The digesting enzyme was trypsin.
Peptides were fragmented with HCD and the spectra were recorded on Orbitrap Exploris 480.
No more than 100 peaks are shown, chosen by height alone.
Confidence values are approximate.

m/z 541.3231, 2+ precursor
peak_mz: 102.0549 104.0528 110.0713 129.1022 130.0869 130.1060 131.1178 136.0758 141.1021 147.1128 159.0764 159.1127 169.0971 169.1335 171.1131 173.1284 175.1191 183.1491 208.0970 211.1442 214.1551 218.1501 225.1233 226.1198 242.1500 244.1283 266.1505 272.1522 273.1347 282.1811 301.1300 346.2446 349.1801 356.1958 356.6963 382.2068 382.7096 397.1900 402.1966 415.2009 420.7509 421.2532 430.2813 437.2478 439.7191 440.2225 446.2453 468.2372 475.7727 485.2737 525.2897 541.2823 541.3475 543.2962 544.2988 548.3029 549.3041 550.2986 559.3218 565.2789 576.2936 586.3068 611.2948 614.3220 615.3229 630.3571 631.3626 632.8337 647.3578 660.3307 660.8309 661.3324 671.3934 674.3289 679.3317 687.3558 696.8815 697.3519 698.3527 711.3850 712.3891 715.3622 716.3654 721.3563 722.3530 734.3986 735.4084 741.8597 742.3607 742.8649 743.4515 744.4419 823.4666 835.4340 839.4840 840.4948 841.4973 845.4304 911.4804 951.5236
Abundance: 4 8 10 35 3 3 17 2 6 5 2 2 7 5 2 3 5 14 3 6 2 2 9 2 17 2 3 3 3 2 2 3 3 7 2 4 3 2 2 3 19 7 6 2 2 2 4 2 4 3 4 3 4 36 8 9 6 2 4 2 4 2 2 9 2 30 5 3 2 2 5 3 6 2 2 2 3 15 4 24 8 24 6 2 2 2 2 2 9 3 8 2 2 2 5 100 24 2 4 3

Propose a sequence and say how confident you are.
LQPIAEGVVR
ID confidence: very strong, 99%
Also possible: none found

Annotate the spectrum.
102.05 Imm-E; 175.12 y1; 214.16 a2; 225.12 b2-17; 242.15 b2; 282.18 PIA internal; 420.75 y8(2+); 421.25 y8(2+) iso1; 430.28 y4; 475.77 y9-18(2+); 559.32 y5; 630.36 y6; 631.36 y6 iso1; 823.47 y8-17; 840.49 y8; 841.50 y8 iso1; 951.52 y9-17
Probable second peptide in the scan: KADGLETPVPAPPAMK, 3+, precursor 541.29. Ions: 147.11 y1; 446.25 y4; 485.27 b5; 543.30 y5; 711.39 y7; 715.36 b7; 911.48 b9